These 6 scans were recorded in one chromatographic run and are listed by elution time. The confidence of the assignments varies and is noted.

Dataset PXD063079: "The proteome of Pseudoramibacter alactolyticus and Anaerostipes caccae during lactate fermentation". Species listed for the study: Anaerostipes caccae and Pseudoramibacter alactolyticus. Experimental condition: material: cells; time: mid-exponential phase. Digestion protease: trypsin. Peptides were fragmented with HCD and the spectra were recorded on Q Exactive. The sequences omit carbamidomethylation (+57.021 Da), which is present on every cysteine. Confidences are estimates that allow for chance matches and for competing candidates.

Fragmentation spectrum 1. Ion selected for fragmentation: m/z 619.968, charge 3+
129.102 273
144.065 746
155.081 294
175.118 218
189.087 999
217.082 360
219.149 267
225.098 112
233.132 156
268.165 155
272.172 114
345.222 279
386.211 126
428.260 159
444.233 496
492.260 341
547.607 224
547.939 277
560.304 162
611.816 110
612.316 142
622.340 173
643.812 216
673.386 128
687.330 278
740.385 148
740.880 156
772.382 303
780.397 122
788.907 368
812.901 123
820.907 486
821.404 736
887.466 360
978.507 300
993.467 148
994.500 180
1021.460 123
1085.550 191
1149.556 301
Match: DTPGLSHGVEEDKM[Oxidation]GIR picked at isotope +1 0.99
Mods: oxidation on M14 | Protein match: Acyl-CoA dehydrogenase, C-terminal domain protein (HMP0721_1528, E6MHP3) | Taxon: Pseudoramibacter alactolyticus
Fragment ions: 175.118 is y1, 345.222 is y3, 492.260 is y4, 1149.556 is y10, 643.812 is y11++, 687.330 is y12++, 772.382 is y14++, 820.907 is y15++, 547.607 is y15+++, 217.082 is b2, 993.467 is b10, 428.260 is y4-CH4SO, 611.816 is y11-CH4SO++, 740.385 is y14-CH4SO++, 788.907 is y15-CH4SO++, 189.087 is a2, 268.165 is int(PGL), 547.939 is y15+++ isotope, 612.316 is y11-CH4SO++ isotope, 740.880 is y14-CH4SO++ isotope, 821.404 is y15++ isotope

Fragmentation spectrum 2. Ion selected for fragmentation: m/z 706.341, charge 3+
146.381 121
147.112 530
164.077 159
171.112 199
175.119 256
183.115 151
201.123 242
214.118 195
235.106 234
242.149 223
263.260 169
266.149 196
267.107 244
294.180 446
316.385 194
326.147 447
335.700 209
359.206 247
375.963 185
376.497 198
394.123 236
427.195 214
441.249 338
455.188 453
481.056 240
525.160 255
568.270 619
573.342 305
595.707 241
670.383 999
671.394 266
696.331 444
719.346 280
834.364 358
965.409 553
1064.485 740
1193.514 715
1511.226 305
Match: TSHEIQKVEVMDYDFFK picked at isotope +1 0.99
Mods: none | Protein match: Pyruvate:ferredoxin oxidoreductase (nifJ, E6MEU9) | Taxon: Pseudoramibacter alactolyticus
Fragment ions: 147.112 is y1, 294.180 is y2, 441.249 is y3, 719.346 is y5, 834.364 is y6, 965.409 is y7, 1064.485 is y8, 1193.514 is y9, 326.147 is b3, 455.188 is b4, 568.270 is b5, 696.331 is b6, 427.195 is a4, 242.149 is int(IQ), 267.107 is int(HE), 394.123 is int(DYD), 525.160 is int(MDYD)

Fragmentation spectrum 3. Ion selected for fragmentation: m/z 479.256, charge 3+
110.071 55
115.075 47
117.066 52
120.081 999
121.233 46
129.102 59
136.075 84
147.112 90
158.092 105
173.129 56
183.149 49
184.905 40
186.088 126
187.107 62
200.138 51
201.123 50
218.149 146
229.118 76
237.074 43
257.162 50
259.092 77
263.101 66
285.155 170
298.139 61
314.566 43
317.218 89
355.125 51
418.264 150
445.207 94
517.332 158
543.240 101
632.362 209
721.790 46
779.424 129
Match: NAVEEIFDVTVAK picked at isotope +1 0.99
Mods: none | Protein match: Large ribosomal subunit protein uL23 (rplW, E6MHM4) | Taxon: Pseudoramibacter alactolyticus
Fragment ions: 147.112 is y1, 218.149 is y2, 317.218 is y3, 418.264 is y4, 517.332 is y5, 632.362 is y6, 779.424 is y7, 186.088 is b2, 285.155 is b3, 543.240 is b5, 129.102 is y1-H2O, 200.138 is y2-H2O, 201.123 is y2-NH3, 158.092 is a2, 257.162 is a3, 229.118 is int(VE), 259.092 is int(EE), 263.101 is int(FD), 120.081 is immonium F

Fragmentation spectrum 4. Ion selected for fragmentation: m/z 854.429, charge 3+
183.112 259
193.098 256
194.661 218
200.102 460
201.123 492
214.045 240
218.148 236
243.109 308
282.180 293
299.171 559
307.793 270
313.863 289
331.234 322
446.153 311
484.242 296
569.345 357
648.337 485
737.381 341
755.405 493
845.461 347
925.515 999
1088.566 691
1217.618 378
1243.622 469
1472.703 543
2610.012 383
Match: ISVYSAHTNLDAAEYGLNYFIAK picked at isotope +1 0.90
Mods: none | Protein match: GTP cyclohydrolase 1 type 2 homolog (HMP0721_0624, E6MF41) | Taxon: Pseudoramibacter alactolyticus
Fragment ions: 218.148 is y2, 331.234 is y3, 755.405 is y6, 925.515 is y8, 1088.566 is y9, 1217.618 is y10, 201.123 is b2, 1472.703 is b14, 183.112 is b2-H2O, 282.180 is b3-H2O

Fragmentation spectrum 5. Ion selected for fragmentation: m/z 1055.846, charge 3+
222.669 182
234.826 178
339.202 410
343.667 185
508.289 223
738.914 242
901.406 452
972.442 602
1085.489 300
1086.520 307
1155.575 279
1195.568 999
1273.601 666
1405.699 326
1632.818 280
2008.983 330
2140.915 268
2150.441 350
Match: HVGIQEDTSLDPLQMQVSTLAYDDYIGR picked at isotope +1 0.55
Fragment ions: 508.289 is y4, 901.406 is y7, 972.442 is y8, 1273.601 is y11, 1195.568 is b11, 1405.699 is b13, 339.202 is int(PLQ)

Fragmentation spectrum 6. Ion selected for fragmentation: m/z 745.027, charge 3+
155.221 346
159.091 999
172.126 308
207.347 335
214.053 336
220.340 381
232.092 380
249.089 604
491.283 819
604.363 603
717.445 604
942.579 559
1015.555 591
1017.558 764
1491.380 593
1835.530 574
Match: TM[Oxidation]FEFEDWLNWILTDKK picked at isotope +1 0.90
Mods: oxidation on M2 | Protein match: Putative ribulokinase (HMP0721_1691, E6MHY6) | Taxon: Pseudoramibacter alactolyticus
Fragment ions: 491.283 is y4, 604.363 is y5, 717.445 is y6, 1017.558 is y8, 249.089 is b2, 159.091 is immonium W